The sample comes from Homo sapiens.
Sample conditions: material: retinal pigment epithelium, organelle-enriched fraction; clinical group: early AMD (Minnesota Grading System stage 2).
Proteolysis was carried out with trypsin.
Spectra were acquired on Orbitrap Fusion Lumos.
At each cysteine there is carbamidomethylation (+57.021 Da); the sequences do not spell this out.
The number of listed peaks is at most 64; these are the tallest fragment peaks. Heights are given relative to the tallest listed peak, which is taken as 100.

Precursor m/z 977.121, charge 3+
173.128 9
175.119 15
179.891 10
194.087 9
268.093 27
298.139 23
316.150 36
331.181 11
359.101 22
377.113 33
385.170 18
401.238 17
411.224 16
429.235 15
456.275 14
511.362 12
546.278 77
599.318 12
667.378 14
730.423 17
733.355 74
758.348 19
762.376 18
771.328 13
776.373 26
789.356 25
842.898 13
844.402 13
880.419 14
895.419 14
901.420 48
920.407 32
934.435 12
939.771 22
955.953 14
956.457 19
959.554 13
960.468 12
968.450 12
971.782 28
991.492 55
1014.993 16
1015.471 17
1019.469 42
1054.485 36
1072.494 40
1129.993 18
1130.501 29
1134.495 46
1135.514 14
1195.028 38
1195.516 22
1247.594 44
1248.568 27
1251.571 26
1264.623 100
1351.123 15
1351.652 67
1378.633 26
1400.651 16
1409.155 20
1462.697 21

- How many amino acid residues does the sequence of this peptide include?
  24 residues.

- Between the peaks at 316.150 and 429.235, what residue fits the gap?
  The residue mass of leucine or isoleucine (L/I) is 113.084, which matches the gap of 113.085.

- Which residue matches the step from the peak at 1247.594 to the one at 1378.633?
  Gap: 131.039 | Match: methionine (M) | Residue mass: 131.040

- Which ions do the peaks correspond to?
  y(1) = 175.12, y(4) = 546.28, y(6) = 789.36, y(7) = 920.41, y(8) = 1019.47, y(9) = 1134.50, y(10) = 1247.59, y(11) = 1378.63, y(12)++ = 758.35, y(16)++ = 1014.99, y(17)++ = 1072.49, y(18)++ = 1129.99, y(22)++ = 1351.12, b(3) = 316.15, b(4) = 429.24, b(8) = 901.42, b(13)++ = 776.37, b(16)++ = 955.95, b(3)-H2O = 298.14, b(4)-H2O = 411.22, a(4) = 401.24, b(16)++ iso1 = 956.46, y(18)++ iso1 = 1130.50

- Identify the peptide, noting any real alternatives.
  1. IDSLLEN(deam)DRQQTHMLDVMQDHFSR (0.90)

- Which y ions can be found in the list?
  y1, y4, y6, y7, y8, y9, y10, y11, y12, y16, y17, y18 and y22.

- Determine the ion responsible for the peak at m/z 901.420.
  Peak m/z 901.420 -> b(8): the first 8 residues (IDSLLEND), charge 1+.

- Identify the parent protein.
  Clusterin (CLU, P10909), residues 159 to 182.